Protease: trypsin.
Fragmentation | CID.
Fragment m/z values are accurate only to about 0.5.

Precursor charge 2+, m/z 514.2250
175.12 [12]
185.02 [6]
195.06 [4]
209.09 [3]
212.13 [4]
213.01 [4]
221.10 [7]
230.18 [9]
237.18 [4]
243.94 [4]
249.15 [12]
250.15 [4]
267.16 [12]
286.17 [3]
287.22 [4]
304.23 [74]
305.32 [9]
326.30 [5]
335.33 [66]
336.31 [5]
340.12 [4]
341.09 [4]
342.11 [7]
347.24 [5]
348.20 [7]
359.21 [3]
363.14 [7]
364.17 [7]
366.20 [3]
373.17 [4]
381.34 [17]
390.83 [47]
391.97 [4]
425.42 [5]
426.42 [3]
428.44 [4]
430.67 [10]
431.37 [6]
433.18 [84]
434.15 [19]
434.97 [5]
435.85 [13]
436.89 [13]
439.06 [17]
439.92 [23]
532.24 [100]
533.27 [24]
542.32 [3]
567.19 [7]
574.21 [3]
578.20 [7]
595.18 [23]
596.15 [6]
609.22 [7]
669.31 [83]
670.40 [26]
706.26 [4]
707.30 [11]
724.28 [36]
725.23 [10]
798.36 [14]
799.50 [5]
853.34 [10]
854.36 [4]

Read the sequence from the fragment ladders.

Charge 2+ and m/z 514.2250 put the neutral mass of the precursor at 1026.435 Da.

y ions in order from the C-terminus, measured from water plus a proton (19.018):
y1 175.12: +156.10 = R
y2 304.23: +129.11 = E
y3 433.18: +128.95 = E
y4 532.24: +99.06 = V
y5 669.31: +137.07 = H
y6 798.36: +129.05 = E
From the last y ion up to MH+: 229.08 = maybe D + N, or K/Q + T; order not shown

Beginning at a proton (1.007), read the b ions from the N-terminus:
b2 230.18: +229.17 = maybe D + N, or K/Q + T; order not shown
b3 359.21: +129.03 = E
b5 595.18: +235.97 = maybe H + V; order not shown
b6 724.28: +129.10 = E
b7 853.34: +129.06 = E
MH+ - H2O - last b ion: 156.09 = R

Together the steps give [gap 229.17]EHVEER, with each open stretch written as its mass.

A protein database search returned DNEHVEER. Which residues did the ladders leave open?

DN weighs 229.070, for the gap of 229.17.
Its calculated mass is 1026.437 Da, and the precursor gives 1026.435.

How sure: very strong
Identified fragments: y4 = 532.24, y3 = 433.18, y5 = 669.31, y2 = 304.23, y5++ = 335.33, y6-H2O++ = 390.83, b6 = 724.28, y5 isotope = 670.40, y4 isotope = 533.27, b5 = 595.18, y3 isotope = 434.15, y6 = 798.36, y1 = 175.12, b6-NH3 = 707.30, b7 = 853.34, b6 isotope = 725.23, b2 = 230.18, b5-NH3 = 578.20, b3-NH3 = 342.11, b5 isotope = 596.15, y6 isotope = 799.50, b7 isotope = 854.36, b2-NH3 = 213.01, b6-H2O = 706.26, b3-H2O = 341.09, b2-H2O = 212.13, y2-NH3 = 287.22, y2-H2O = 286.17, b3 = 359.21